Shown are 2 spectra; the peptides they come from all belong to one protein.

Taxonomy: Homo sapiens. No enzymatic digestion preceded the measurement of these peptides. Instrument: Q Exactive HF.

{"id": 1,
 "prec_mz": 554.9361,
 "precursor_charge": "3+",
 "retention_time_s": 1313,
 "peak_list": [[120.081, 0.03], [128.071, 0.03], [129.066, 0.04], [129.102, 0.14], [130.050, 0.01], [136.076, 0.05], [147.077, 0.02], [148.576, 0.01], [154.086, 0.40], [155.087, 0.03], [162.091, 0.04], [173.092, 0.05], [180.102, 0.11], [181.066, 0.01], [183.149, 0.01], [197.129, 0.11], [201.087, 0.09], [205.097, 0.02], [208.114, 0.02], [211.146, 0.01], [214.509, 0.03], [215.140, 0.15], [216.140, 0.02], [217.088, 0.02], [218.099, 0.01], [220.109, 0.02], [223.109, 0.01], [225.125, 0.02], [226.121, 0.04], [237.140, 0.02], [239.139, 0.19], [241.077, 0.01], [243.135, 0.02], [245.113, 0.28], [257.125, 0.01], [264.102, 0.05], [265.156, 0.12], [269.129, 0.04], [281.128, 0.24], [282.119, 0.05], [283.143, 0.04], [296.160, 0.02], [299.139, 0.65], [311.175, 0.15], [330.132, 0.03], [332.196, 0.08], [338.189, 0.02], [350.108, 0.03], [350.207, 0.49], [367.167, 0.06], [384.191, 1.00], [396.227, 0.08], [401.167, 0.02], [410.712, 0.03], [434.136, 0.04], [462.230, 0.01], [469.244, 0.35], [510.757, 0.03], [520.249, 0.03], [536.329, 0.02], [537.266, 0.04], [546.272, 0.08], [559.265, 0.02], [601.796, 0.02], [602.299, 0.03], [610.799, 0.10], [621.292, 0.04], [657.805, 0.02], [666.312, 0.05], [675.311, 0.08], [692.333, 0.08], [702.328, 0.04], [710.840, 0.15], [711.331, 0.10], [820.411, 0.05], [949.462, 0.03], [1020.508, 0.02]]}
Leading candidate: EIAEEAAEKATSRGSN
Estimated confidence: secure, 99%
Assigned peaks:
| m/z | ion |
|---|---|
| 520.249 | y5 |
| 621.292 | y6 +T |
| 692.333 | y7 +A |
| 820.411 | y8 +K |
| 410.712 | y8++ |
| 949.462 | y9 +E |
| 1020.508 | y10 +A |
| 510.757 | y10++ |
| 546.272 | y11++ +A |
| 610.799 | y12++ +E |
| 675.311 | y13++ +E |
| 710.840 | y14++ +A |
| 243.135 | b2 +EI |
| 537.266 | y11-H2O++ |
| 601.796 | y12-H2O++ |
| 666.312 | y13-H2O++ |
| 702.328 | y14-NH3++ |
| 225.125 | b2-H2O |
| 296.160 | b3-H2O |
| 215.140 | a2 |
| 602.299 | y12-H2O++ M+1 |

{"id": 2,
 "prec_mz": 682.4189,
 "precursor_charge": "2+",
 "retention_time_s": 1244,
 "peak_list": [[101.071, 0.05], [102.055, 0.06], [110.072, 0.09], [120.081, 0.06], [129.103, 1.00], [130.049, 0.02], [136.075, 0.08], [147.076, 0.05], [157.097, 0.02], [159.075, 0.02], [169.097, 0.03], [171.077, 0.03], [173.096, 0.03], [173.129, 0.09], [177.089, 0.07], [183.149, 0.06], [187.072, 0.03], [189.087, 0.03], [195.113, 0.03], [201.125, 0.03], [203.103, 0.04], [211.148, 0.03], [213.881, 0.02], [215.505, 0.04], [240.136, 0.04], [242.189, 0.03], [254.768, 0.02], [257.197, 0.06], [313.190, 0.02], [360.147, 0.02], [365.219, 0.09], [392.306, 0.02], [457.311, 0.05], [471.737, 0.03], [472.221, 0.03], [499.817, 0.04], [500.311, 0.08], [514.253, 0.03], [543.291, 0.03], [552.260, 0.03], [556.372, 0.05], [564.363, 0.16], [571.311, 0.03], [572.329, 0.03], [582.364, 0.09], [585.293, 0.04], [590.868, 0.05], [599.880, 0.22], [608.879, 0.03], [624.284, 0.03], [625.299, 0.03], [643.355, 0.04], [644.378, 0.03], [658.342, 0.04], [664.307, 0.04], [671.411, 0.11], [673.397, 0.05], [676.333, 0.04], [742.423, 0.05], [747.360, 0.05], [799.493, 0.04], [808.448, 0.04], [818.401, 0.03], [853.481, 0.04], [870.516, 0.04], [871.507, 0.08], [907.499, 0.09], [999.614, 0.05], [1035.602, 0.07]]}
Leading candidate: SLKKVDSLKKAF
Estimated confidence: secure, 99%
Assigned peaks:
| m/z | ion |
|---|---|
| 365.219 | y3 +KAF |
| 808.448 | y7 |
| 1035.602 | y9 +KV |
| 582.364 | y10++ +K |
| 201.125 | b2 +SL |
| 457.311 | b4 +KK |
| 556.372 | b5 +V |
| 671.411 | b6 +D |
| 999.614 | b9 +SLK |
| 500.311 | b9++ |
| 564.363 | b10++ +K |
| 599.880 | b11++ +A |
| 590.868 | b11-H2O++ |
| 173.129 | a2 |
| 120.081 | imm. F |

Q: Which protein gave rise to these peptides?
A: Caveolae-associated protein 2 (CAVIN2, O95810).

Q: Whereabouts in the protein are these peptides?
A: SLKKVDSLKKAF (235-246), EIAEEAAEKATSRGSN (350-365).

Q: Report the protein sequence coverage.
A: The peptides include 28 of the 425 residues of the protein (7%).